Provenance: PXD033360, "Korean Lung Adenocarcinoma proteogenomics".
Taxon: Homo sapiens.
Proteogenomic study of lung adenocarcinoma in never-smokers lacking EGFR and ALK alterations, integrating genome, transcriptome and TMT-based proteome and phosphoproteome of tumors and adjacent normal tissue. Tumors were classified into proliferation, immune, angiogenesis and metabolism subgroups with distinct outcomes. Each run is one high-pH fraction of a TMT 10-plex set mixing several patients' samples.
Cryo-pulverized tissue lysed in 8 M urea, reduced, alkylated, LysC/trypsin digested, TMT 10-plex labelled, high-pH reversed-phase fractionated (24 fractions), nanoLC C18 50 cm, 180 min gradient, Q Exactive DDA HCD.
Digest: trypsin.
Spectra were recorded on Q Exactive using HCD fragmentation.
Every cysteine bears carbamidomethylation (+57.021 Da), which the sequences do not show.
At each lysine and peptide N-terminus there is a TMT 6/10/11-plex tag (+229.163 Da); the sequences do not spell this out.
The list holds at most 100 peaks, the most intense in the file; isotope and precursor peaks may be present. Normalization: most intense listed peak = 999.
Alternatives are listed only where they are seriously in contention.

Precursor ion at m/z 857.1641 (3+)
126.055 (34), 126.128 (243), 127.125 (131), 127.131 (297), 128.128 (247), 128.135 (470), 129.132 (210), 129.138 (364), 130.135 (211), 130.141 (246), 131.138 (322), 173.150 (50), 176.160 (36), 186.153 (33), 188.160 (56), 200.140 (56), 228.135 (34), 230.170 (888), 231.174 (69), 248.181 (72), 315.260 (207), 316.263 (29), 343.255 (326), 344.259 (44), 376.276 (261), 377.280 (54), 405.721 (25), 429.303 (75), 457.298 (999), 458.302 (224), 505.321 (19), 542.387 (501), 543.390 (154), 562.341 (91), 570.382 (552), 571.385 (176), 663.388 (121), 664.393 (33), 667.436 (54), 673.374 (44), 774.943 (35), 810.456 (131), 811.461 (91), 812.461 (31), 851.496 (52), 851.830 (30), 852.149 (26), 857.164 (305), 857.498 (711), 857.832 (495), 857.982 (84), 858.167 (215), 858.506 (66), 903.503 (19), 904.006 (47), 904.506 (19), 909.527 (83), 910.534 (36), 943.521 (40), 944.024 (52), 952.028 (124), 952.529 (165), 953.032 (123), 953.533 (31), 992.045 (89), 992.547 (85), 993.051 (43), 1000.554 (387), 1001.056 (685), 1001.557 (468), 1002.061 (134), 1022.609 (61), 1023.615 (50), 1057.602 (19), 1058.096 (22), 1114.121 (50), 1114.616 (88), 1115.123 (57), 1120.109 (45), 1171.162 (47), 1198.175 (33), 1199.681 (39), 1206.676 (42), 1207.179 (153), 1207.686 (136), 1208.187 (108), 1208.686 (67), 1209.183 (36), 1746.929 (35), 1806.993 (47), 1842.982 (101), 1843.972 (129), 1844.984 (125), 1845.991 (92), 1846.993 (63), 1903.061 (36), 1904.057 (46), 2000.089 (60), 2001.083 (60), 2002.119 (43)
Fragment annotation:
m/z 376.276: y1
m/z 505.321: y2
m/z 562.341: y3
m/z 663.388: y4
m/z 810.456: y5
m/z 909.527: y6
m/z 1022.609: y7
m/z 903.503: y14 2+
m/z 1903.061: y15
m/z 952.028: y15 2+
m/z 2000.089: y16
m/z 1000.554: y16 2+
m/z 1114.121: y18 2+
m/z 343.255: b1
m/z 457.298: b2
m/z 570.382: b3
m/z 667.436: b4
m/z 943.521: y15-NH3 2+
m/z 992.045: y16-NH3 2+
m/z 315.260: a1
m/z 429.303: a2
m/z 542.387: a3
m/z 851.496: prec-NH3 3+
m/z 857.164: prec 3+
m/z 200.140: internal NI-CO
m/z 228.135: internal NI
m/z 230.170: intact tag
m/z 126.128: tag reporter
m/z 127.125: tag reporter
m/z 127.131: tag reporter
m/z 128.128: tag reporter
m/z 128.135: tag reporter
m/z 129.132: tag reporter
m/z 129.138: tag reporter
m/z 130.135: tag reporter
m/z 130.141: tag reporter
m/z 131.138: tag reporter
m/z 231.174: intact tag isotope
m/z 316.263: a1 isotope
m/z 344.259: b1 isotope
m/z 377.280: y1 isotope
m/z 458.302: b2 isotope
m/z 543.390: a3 isotope
m/z 571.385: b3 isotope
m/z 664.393: y4 isotope
m/z 811.461: y5 isotope
m/z 812.461: y5 2nd isotope
m/z 851.830: prec-NH3 3+ isotope
m/z 857.498: prec 3+ isotope
m/z 857.832: prec 3+ 2nd isotope
m/z 858.167: prec 3+ 3rd isotope
m/z 910.534: y6 isotope
m/z 944.024: y15-NH3 2+ isotope
m/z 952.529: y15 2+ isotope
m/z 953.032: y15 2+ 2nd isotope
m/z 953.533: y15 2+ 3rd isotope
m/z 992.547: y16-NH3 2+ isotope
m/z 993.051: y16-NH3 2+ 2nd isotope
m/z 1001.056: y16 2+ isotope
m/z 1001.557: y16 2+ 2nd isotope
m/z 1002.061: y16 2+ 3rd isotope
m/z 1023.615: y7 isotope
m/z 1114.616: y18 2+ isotope
m/z 1115.123: y18 2+ 2nd isotope
m/z 1904.057: y15 isotope
m/z 2001.083: y16 isotope
Peptide matches: {"INIPPPSVNRTEIVFTGEK": "99%"}
Chemical formula: C111[13C]8H195N27[15N]2O33
Precursor error: +0.9 ppm
Explained intensity: 86%
Cleavages seen: 12 of 18
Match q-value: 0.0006
Protein match: Vigilin (HDLBP, Q00341)
Protein's organism: Homo sapiens
Order taken from the database: P6-E12